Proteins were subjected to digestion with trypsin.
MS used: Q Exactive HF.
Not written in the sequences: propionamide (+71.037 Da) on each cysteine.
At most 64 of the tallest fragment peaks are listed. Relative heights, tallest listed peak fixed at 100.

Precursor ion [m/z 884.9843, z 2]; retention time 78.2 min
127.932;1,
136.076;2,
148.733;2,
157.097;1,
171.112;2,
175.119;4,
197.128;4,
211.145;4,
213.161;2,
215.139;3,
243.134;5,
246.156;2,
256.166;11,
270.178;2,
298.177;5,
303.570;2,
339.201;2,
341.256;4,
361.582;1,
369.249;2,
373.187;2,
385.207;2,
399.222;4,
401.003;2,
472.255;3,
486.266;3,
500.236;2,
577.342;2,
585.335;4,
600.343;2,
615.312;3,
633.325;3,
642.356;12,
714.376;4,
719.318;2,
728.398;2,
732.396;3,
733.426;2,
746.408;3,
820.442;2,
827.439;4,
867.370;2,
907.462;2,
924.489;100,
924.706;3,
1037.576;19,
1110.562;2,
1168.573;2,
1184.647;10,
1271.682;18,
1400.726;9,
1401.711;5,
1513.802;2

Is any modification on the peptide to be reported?
Negative.

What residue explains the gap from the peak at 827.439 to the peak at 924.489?
Observed 97.050, residue mass 97.053, matched to proline (P).

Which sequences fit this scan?
VGVLESFLPGQPEAVAR, confident, 99%

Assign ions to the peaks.
175.119 = y1 +R, 246.156 = y2 +A, 642.356 = y6, 827.439 = y8 +GQ, 924.489 = y9 +P, 1037.576 = y10 +L, 1184.647 = y11 +F, 1271.682 = y12 +S, 1400.726 = y13 +E, 1513.802 = y14 +L, 157.097 = b2 +VG, 256.166 = b3 +V, 369.249 = b4 +L, 585.335 = b6 +ES, 732.396 = b7 +F, 907.462 = y9-NH3, 714.376 = b7-H2O, 341.256 = a4, 171.112 = internal AV, 211.145 = internal LP, 213.161 = internal VL, 215.139 = internal LE-CO, 243.134 = internal LE, 399.222 = internal GVLE

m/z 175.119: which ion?
The annotation at m/z 175.119 is y1, which stands for the last residue (R), charge 1+.